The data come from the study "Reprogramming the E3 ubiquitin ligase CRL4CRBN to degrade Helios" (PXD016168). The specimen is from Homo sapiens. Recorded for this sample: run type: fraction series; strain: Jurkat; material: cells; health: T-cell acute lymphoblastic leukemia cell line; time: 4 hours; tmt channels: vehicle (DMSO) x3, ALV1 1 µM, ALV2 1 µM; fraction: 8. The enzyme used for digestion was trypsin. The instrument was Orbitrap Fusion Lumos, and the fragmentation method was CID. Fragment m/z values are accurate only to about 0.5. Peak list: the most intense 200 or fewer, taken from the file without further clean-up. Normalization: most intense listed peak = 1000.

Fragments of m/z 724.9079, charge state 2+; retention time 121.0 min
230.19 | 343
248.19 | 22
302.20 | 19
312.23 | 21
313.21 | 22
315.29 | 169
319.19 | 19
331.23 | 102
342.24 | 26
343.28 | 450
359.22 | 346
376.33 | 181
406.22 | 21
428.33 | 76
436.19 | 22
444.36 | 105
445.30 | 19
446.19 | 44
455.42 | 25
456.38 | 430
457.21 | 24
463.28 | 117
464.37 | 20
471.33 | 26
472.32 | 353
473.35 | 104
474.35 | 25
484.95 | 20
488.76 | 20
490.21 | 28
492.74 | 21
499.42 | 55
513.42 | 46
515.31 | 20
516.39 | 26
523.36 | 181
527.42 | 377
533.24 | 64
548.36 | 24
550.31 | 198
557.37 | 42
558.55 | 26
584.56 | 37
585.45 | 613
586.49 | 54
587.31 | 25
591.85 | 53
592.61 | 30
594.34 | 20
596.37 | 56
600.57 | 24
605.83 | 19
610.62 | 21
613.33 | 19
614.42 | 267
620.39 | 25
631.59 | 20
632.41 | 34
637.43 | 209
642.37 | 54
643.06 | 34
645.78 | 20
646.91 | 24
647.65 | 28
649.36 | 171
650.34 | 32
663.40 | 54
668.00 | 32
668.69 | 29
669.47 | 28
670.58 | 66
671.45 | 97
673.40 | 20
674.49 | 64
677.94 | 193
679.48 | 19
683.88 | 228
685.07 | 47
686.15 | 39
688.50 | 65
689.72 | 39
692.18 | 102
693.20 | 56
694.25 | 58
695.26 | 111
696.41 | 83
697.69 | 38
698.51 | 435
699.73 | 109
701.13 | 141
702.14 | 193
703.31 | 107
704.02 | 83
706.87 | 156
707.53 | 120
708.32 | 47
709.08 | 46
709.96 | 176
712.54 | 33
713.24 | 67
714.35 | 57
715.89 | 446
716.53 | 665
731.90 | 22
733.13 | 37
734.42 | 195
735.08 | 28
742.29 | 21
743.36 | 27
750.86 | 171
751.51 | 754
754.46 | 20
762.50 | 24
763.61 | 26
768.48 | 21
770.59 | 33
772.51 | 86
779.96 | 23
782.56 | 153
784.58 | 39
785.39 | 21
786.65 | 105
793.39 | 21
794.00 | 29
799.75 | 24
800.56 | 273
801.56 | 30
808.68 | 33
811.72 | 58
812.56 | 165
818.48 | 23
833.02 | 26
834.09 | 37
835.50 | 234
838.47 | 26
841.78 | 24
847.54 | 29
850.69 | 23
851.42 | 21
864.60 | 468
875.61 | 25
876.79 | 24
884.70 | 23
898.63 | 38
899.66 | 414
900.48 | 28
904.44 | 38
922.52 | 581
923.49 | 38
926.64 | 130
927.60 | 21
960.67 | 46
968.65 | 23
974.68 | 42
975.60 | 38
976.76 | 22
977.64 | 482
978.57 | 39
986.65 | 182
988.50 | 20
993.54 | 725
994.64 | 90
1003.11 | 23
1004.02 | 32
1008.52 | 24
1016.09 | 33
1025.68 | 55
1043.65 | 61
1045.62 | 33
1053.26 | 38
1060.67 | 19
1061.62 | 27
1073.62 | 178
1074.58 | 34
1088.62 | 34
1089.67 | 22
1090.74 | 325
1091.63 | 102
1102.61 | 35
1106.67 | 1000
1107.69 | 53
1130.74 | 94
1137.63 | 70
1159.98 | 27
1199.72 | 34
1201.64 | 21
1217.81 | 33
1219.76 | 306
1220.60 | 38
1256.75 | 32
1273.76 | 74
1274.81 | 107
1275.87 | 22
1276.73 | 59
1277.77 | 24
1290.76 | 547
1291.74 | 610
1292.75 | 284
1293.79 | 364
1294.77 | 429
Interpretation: [TMT6plex]-LLASWVSGSSGR
P(correct): 99%
Other possibilities: none
PTMs: a TMT 6/10/11-plex tag on the N-terminus
Formula: C61[13C]4H106N17[15N]O19
Theoretical neutral mass: 1447.7986 Da
Explained intensity: 33%
Cleavages seen: 11 of 11
Source protein: Codanin-1 (CDAN1, Q8IWY9)
Organism: Homo sapiens
Measured neutral mass: 1447.801 Da
Order not fixed by the main ion series: none
Peak identities: [(315.29, "a1"), (319.19, "y3"), (343.28, "b1"), (406.22, "y4"), (456.38, "b2"), (457.21, "b2 13C"), (463.28, "y5"), (464.37, "y5 13C"), (499.42, "a3"), (527.42, "b3"), (533.24, "y6-NH3"), (550.31, "y6"), (614.42, "b4"), (632.41, "y7-NH3"), (649.36, "y7"), (650.34, "y7 13C"), (715.89, "prec-H2O++"), (772.51, "a5"), (782.56, "b5-H2O"), (800.56, "b5"), (801.56, "b5 13C"), (818.48, "y8-NH3"), (835.50, "y8"), (899.66, "b6"), (900.48, "b6 13C"), (922.52, "y9"), (923.49, "y9 13C"), (968.65, "b7-H2O"), (986.65, "b7"), (993.54, "y10"), (994.64, "y10 13C"), (1025.68, "b8-H2O"), (1043.65, "b8"), (1088.62, "y11-H2O"), (1106.67, "y11"), (1107.69, "y11 13C"), (1130.74, "b9"), (1199.72, "b10-H2O"), (1217.81, "b10"), (1256.75, "b11-H2O"), (1274.81, "b11"), (1275.87, "b11 13C")]